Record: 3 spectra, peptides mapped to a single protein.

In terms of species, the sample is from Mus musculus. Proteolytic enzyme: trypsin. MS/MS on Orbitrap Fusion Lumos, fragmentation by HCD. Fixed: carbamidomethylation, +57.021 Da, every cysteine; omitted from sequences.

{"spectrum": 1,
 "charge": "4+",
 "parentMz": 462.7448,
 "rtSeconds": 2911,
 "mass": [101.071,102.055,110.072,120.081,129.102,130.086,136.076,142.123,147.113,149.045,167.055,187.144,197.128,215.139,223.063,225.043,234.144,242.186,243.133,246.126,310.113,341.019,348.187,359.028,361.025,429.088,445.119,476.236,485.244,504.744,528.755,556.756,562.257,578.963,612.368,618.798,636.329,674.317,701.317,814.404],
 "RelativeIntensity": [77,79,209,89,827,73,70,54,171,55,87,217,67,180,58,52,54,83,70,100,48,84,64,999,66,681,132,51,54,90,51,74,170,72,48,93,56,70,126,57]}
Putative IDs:
1) LKLEQIDGHISEHNSK - 99%
Fragment ions:
m/z 101.071: Q immonium
m/z 102.055: E immonium
m/z 110.072: H immonium
m/z 129.102: y1-18
m/z 130.086: y1-17
m/z 147.113: y1
m/z 234.144: y2
m/z 242.186: b2
m/z 310.113: int DGH
m/z 348.187: y3
m/z 476.236: y8^2
m/z 485.244: y4
m/z 504.744: y9^2
m/z 562.257: y10^2
m/z 578.963: y15^3
m/z 612.368: b5
m/z 618.798: y11^2
m/z 674.317: y12-17^2
m/z 701.317: y6
m/z 814.404: y7

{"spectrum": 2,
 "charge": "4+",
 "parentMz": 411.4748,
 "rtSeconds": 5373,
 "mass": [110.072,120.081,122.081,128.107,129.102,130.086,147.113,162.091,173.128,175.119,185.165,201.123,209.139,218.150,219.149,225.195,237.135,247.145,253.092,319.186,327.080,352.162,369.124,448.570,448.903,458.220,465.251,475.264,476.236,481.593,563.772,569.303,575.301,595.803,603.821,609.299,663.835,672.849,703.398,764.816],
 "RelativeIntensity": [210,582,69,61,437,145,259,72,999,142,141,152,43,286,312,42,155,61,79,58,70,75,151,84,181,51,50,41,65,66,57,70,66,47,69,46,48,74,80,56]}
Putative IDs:
1) SLVHDLFQKVEEAK - 99%
Fragment ions:
m/z 110.072: H immonium
m/z 120.081: F immonium
m/z 129.102: y1-18
m/z 130.086: y1-17
m/z 147.113: y1
m/z 173.128: a2
m/z 201.123: b2
m/z 209.139: int VH-28
m/z 218.150: y2
m/z 237.135: int VH
m/z 253.092: int HD
m/z 352.162: int VHD
m/z 448.570: y11^3
m/z 458.220: y4-18
m/z 476.236: y4
m/z 481.593: y12^3
m/z 575.301: y5
m/z 603.821: y10^2
m/z 663.835: y11-17^2
m/z 703.398: y6

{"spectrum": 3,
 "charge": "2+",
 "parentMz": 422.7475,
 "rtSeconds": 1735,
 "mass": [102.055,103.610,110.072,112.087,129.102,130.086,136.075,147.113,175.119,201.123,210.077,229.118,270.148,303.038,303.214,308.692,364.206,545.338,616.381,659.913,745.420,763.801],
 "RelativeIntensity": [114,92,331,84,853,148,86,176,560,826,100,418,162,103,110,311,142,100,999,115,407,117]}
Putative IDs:
1) VEAEIKR - 90%
2) EVAELRK - 5%
More than one peptide fits the precursor and some of the fragments.
Fragment ions under the best match:
m/z 102.055: E immonium
m/z 112.087: R-17 immonium
m/z 175.119: y1
m/z 201.123: a2
m/z 229.118: b2
m/z 303.214: y2
m/z 308.692: y5^2
m/z 364.206: y6-18^2
m/z 545.338: y4
m/z 616.381: y5
m/z 745.420: y6

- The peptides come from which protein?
  Structural maintenance of chromosomes protein 4 (Smc4, Q8CG47).

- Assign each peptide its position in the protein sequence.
  SLVHDLFQKVEEAK (572-585), VEAEIKR (878-884), LKLEQIDGHISEHNSK (1014-1029).

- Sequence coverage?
  37 of the 1286 residues, or 3%.